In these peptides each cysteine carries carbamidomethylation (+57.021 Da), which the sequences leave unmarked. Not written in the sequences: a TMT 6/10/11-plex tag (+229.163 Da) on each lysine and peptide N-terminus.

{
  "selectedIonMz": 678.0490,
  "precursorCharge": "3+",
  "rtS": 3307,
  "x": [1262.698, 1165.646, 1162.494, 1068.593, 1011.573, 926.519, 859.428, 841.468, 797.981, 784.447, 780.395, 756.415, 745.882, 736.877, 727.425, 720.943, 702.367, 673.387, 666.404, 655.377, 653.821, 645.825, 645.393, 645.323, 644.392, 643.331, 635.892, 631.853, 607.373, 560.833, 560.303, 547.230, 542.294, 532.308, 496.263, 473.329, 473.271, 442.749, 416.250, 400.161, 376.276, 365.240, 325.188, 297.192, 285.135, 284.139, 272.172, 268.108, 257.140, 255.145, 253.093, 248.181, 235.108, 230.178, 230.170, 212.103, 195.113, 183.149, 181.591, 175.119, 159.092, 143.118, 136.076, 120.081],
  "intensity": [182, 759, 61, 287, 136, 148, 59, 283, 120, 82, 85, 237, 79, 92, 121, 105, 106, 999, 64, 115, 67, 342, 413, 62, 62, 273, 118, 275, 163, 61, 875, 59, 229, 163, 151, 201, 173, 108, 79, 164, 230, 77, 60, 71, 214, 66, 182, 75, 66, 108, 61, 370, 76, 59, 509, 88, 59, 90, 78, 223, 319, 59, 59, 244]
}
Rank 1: WGSLPPPGGLGGPWVAVR [0.99]
Calculated mass: 2031.1257 Da | Error: -0.3 ppm | Matched intensity: 56% | Cleavages seen: 12 of 17 | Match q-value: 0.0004 | Protein's organism: Rattus norvegicus | Observed mass: 2031.125 Da
Ions assigned: W immonium 159.092, y1 175.119, internal-PP 195.113, internal-PGG 212.103, tag ion 230.170, internal-PW 284.139, internal-PGGL 325.188, b1 416.250, b2 473.271, a3 532.308, b3-18 542.294, b3 560.303, y13^2 631.853, a4 645.393, b4-18 655.377, b4 673.387, y6 727.425, y7 784.447, y8 841.468, y10 1011.573, y11 1068.593, y12 1165.646, y13 1262.698

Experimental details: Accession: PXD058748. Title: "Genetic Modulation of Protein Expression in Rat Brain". The sample analysed here came from Rattus norvegicus. Experimental condition: material: whole brain. Protein digestion was performed with trypsin. The peptide ions were fragmented by HCD; the mass spectrometer was Orbitrap Fusion.